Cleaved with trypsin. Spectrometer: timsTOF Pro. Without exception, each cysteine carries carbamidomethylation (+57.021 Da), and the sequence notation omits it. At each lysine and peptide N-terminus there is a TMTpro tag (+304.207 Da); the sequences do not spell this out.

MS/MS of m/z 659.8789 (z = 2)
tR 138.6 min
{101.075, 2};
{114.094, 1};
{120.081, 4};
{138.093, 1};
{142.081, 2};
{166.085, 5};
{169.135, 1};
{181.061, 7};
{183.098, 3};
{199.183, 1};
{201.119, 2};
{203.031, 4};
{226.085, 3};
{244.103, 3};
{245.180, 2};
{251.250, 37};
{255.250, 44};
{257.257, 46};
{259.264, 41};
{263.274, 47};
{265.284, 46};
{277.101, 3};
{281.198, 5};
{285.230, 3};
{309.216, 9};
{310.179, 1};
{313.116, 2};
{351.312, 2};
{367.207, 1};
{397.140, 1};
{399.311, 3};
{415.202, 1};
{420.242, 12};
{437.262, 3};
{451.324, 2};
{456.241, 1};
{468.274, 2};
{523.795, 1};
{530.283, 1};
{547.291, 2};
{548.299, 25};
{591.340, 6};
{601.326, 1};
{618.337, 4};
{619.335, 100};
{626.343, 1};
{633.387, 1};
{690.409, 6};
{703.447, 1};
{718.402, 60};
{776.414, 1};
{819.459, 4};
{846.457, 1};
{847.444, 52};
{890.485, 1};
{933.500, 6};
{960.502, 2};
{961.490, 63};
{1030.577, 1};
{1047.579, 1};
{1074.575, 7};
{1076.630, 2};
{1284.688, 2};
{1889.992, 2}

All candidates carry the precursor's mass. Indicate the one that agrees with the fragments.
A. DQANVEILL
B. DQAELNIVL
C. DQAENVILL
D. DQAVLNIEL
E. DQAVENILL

Answer: E

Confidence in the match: secure, 99%
Ion assignments: 619.335 b3, 961.490 b6, 718.402 b4, 847.444 b5, 548.299 b2, 420.242 b1, 1074.575 b7, 690.409 a4, 591.340 a3, 933.500 a6, 530.283 b2-H2O, 601.326 b3-H2O, 456.241 int. VENI